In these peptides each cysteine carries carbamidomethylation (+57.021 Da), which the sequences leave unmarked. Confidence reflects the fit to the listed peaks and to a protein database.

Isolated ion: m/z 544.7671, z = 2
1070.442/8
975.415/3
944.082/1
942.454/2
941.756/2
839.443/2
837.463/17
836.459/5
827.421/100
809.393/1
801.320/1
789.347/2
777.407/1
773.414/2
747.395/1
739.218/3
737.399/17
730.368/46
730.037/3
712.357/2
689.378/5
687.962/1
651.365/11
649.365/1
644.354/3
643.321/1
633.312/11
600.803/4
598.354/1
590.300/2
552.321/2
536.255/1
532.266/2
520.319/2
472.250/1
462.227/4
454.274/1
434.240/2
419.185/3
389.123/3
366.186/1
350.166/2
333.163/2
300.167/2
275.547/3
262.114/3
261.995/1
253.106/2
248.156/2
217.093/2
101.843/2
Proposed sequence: FNPPTLEDR
Chance of being right: 99%
Formula: C48H73N13O16 | Theoretical neutral mass: 1087.5298 Da | Bond coverage: 5 of 8 | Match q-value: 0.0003 | Protein: Uncharacterized protein (PDIGIT_LOCUS2500, A0A9W4XF69) | Protein positions: 44-52 | Protein's organism: Periconia digitata | Observed mass: 1087.520 Da | Residues the ladder does not order: F1-N2, E7-R9
Identified fragments:
419.185,y3
532.266,y4
633.312,y5
730.368,y6
827.421,y7
262.114,b2
712.357,y6-H2O
809.393,y7-H2O
462.227,y8-H2O²⁺
536.255,precursor-NH3²⁺

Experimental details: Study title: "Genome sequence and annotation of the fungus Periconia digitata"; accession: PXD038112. Origin (species): Periconia digitata. The sample: strain: Y3 (CNCM I-4278); material: mycelium. Digestion enzyme: trypsin. The mass spectrometer was timsTOF Pro.